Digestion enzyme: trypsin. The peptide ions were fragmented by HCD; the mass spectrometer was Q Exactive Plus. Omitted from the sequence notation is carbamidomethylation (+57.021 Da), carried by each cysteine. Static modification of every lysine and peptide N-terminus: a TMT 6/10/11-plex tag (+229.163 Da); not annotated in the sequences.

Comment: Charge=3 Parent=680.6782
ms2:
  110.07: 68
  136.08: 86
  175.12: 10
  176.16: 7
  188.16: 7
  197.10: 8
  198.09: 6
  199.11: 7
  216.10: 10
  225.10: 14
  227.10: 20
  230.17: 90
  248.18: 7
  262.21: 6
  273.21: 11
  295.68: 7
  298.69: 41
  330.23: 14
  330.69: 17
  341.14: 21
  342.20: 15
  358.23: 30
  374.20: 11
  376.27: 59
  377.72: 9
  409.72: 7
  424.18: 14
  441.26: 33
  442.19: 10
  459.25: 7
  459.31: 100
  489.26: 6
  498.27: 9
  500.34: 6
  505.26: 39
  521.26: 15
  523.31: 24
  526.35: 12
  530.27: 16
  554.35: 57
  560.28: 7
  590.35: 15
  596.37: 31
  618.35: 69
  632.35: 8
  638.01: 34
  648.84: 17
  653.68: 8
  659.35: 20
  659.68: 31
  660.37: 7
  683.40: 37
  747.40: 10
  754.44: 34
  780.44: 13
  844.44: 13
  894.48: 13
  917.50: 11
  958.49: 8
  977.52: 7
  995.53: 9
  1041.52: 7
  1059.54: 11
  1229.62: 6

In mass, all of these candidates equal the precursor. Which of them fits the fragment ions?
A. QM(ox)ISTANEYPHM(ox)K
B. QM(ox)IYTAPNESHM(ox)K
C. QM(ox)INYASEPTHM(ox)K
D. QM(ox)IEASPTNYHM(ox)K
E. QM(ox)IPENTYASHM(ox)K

Option E. The b and y ions that match come to 7 for A, 9 for B, 7 for C, 8 for D and 13 for E.

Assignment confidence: almost certain, 99%
Fragment annotation: 110.07 [Imm-H], 136.08 [Imm-Y], 230.17 [intact tag], 298.69 [y3-CH4SO²⁺], 330.23 [a1], 330.69 [y3²⁺], 341.14 [internal PEN], 342.20 [y4-CH4SO²⁺], 358.23 [b1], 374.20 [y4²⁺], 376.27 [y1], 377.72 [y5-CH4SO²⁺], 409.72 [y5²⁺], 441.26 [b2-CH4SO], 442.19 [internal PENT], 459.31 [y2-CH4SO], 505.26 [b2], 523.31 [y2], 554.35 [b3-CH4SO], 590.35 [a3], 596.37 [y3-CH4SO], 618.35 [b3], 659.35 [parent-CH4SO³⁺], 659.68 [parent-CH4SO³⁺+i], 660.37 [y3], 683.40 [y4-CH4SO], 747.40 [y4], 754.44 [y5-CH4SO], 780.44 [b5-CH4SO], 844.44 [b5], 894.48 [b6-CH4SO], 917.50 [y6-CH4SO], 958.49 [b6], 995.53 [b7-CH4SO], 1041.52 [b7-H2O], 1059.54 [b7], 1229.62 [b9-CH4SO]